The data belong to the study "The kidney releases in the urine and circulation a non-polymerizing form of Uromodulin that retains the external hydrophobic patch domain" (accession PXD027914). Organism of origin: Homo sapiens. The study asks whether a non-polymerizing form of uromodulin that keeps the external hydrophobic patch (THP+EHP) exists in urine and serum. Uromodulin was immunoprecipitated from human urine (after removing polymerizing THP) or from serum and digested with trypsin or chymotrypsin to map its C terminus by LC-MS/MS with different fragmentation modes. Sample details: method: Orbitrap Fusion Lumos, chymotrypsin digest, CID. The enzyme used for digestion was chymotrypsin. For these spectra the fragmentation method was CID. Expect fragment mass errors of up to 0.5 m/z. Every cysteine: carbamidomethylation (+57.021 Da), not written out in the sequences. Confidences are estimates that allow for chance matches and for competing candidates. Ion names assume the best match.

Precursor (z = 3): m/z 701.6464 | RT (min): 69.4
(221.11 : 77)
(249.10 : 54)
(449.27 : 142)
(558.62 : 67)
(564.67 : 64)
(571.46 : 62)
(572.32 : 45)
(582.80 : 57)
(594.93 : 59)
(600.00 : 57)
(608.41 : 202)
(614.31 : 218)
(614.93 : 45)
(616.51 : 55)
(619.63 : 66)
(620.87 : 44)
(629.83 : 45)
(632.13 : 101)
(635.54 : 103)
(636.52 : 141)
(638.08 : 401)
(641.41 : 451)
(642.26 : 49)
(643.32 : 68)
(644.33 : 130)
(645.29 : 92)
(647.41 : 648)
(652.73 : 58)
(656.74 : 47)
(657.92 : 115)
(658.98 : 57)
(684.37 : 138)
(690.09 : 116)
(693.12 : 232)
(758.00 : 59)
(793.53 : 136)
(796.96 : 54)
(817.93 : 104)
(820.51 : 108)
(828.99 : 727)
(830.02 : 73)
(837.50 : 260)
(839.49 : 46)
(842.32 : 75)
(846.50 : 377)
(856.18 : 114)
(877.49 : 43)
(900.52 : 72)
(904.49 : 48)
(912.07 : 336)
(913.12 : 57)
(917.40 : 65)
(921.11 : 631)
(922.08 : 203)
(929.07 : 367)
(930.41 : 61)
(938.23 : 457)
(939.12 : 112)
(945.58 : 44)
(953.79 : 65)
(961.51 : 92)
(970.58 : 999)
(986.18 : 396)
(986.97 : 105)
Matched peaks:
* 820.51 = b16^2
* 856.18 = b17^2 +A
* 986.18 = b19^2 +ME
* 657.92 = b19^3
Proposed sequence: GAHRGGSGELLENTMEAMEN
Probability: 0.45
Lower-ranked matches: other (prob. 0.55)